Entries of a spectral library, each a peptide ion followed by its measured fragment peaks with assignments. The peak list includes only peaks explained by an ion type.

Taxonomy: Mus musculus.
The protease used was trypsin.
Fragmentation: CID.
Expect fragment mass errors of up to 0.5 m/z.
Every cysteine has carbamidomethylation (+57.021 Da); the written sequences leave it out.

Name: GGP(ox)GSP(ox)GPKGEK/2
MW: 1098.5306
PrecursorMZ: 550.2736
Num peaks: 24
228.0 3 b(3)
258.2 10 y(2)-H2O
285.2 4 b(4)
333.2 13 y(3)
354.2 22 b(5)-H2O
355.2 5 b(5)-H2O isotope
372.2 21 b(5)
373.3 7 b(5) isotope
443.2 3 y(4)-H2O
484.3 20 y(10)-H2O^2
493.3 41 y(10)^2
541.5 25 parent-H2O^2
558.3 4 y(5)
615.3 6 y(6)
710.4 11 y(7)-H2O
728.4 100 y(7)
729.3 36 y(7) isotope
767.3 5 b(9)
815.4 10 y(8)
816.5 2 y(8) isotope
872.4 7 y(9)
873.3 4 y(9) isotope
953.4 15 b(11)
954.4 7 b(11) isotope
Confidence: good, 90%